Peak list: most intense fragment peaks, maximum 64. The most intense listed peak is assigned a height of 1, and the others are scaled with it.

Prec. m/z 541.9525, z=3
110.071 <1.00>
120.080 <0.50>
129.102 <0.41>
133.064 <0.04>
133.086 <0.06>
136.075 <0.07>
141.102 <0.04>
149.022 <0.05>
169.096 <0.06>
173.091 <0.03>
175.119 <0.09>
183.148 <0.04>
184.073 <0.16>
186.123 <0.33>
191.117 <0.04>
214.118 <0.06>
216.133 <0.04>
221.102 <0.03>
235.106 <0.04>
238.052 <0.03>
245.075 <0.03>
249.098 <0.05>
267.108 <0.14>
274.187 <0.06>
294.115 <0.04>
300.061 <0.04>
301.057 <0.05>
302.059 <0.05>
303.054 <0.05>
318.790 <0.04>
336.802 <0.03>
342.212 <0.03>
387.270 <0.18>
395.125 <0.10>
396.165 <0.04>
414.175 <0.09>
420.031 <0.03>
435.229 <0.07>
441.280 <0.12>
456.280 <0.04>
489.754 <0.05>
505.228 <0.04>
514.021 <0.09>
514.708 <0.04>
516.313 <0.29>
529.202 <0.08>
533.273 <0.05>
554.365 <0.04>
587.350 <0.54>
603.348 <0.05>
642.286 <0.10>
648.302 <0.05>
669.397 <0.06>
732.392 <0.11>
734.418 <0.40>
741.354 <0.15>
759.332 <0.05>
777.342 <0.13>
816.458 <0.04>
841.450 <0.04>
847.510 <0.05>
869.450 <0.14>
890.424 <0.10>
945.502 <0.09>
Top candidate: SKSMVDELFAEIVR, confident, 99%
PTMs: none
Elemental formula: C71H118N18O23S
Theoretical neutral mass: 1622.8338 Da
Precursor mass error: +1.2 ppm
Backbone bonds with an ion: 10 of 13
Source protein: Ras-related protein Rap-2c (RAP2C, Q9Y3L5)
Residues the ladder does not order: S1-K2, S3-V5
Peak annotations:
ion	m/z
imm. F	120.08
y1	175.12
b2	216.13
y2	274.19
y3	387.27
int. DELF	505.23
y4	516.31
b5	533.27
y5	587.35
b6	648.30
y6	734.42
b7-H2O	759.33
b7	777.34
b8	890.42

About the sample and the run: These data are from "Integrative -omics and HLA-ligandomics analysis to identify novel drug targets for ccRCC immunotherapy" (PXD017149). Taxon: Homo sapiens. Sample conditions: material: tumor tissue; clinical group: clear cell renal cell carcinoma; extract: HLA class II peptides (Tü39 and L243 immunoprecipitation). Proteolytic digestion was not part of the sample preparation. The peptide ions were fragmented by HCD; the mass spectrometer was LTQ Orbitrap.